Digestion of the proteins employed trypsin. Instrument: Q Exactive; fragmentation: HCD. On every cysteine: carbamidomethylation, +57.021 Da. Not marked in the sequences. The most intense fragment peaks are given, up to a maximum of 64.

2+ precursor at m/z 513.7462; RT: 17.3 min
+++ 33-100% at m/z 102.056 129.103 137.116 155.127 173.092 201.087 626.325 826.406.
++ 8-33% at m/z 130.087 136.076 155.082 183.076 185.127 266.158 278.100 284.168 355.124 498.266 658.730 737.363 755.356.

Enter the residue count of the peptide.
Number of residues: 9.

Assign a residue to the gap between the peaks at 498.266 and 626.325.
Peak-to-peak difference 128.059; matches glutamine (Q), residue mass 128.059.

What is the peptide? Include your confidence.
EAAEQDVEK[+8.0142]
ID confidence: 0.99

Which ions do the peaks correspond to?
a1+ = 102.056 | y1-H2O+ = 137.116 | y1+ = 155.127 | a2+ = 173.092 | b2-H2O+ = 183.076 | b2+ = 201.087 | y2-H2O+ = 266.158 | y2+ = 284.168 | y4+ = 498.266 | y5+ = 626.325 | y6-H2O+ = 737.363 | y7+ = 826.406

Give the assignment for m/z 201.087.
m/z 201.087 corresponds to b2+, i.e. the first 2 residues (EA), charge 1+.

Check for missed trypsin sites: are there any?
None.

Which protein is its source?
Large ribosomal subunit protein eL13 (RPL13, P26373, Homo sapiens), residues 201 to 209.

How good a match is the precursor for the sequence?
The m/z should be 513.7451 in theory, so the error is +2.1 ppm.